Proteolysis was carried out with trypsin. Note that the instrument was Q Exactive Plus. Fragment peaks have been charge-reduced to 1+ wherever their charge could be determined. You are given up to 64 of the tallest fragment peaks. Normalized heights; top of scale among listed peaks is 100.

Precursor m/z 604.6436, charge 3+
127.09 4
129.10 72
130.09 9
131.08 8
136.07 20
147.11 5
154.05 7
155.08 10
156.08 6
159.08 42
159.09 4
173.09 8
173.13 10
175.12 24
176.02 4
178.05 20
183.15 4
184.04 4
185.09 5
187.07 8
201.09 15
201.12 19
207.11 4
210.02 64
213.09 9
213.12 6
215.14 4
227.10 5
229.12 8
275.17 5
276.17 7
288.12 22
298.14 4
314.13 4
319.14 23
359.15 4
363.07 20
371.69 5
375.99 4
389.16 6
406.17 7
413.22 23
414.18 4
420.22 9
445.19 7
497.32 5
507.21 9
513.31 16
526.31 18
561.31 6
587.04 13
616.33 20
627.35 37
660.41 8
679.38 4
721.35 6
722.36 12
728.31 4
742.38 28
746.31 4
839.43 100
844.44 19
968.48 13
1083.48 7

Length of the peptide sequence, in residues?
Number of residues: 16.

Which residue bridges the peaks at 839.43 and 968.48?
Taking the difference yields 129.05, in agreement with glutamate (E), residue mass 129.04.

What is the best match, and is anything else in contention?
KVTATDLDEPDTLHTR
Match confidence: confident, 99%

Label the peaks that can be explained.
839.43 y(7); 627.35 y(5); 742.38 y(6); 175.12 y(1); 413.22 y(3); 288.12 internal ATD; 616.33 b(6); 844.44 b(8); 526.31 y(4); 968.48 y(8); 420.22 y(7) 2+; 276.17 y(2); 389.16 internal TATD; 371.69 y(6) 2+; 207.11 y(3) 2+; 314.13 internal PDT

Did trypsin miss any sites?
Yes, 1: after K1.